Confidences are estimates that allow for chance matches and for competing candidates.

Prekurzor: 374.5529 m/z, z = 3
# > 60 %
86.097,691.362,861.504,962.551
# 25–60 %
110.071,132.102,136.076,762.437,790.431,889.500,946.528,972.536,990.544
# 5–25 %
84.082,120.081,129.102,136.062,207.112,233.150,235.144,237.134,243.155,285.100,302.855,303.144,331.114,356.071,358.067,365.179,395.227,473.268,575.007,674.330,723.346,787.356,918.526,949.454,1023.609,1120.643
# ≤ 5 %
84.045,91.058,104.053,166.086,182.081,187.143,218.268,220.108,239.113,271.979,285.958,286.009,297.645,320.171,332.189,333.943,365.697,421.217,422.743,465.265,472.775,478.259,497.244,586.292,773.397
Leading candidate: RYTNRVVTL (99%)
Mods: none | Elemental formula: C49H84N16O14 | Calculated monoisotopic mass: 1120.6353 Da | Intensity explained: 65% | Bonds covered: 6 of 8 | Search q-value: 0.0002 | Taxon: Homo sapiens | Order not fixed by the main ion series: R1-Y2, N4-R5
Peaks accounted for: 86.097 (Imm-L/I), 132.102 (y_1), 136.076 (Imm-Y), 233.150 (y_2), 303.144 (b_2-NH3), 320.171 (b_2), 421.217 (b_3), 674.330 (b_5-NH3), 691.362 (b_5), 762.437 (a_6), 773.397 (b_6-NH3), 790.431 (b_6), 861.504 (a_7), 889.500 (b_7), 962.551 (a_8), 972.536 (b_8-H2O), 990.544 (b_8)

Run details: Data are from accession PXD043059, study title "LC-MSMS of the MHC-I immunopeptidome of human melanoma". The sample derives from Homo sapiens. Sample details: extract: MHC class I immunoprecipitated peptides. Digestion enzyme: none used. Instrument: orbitrap.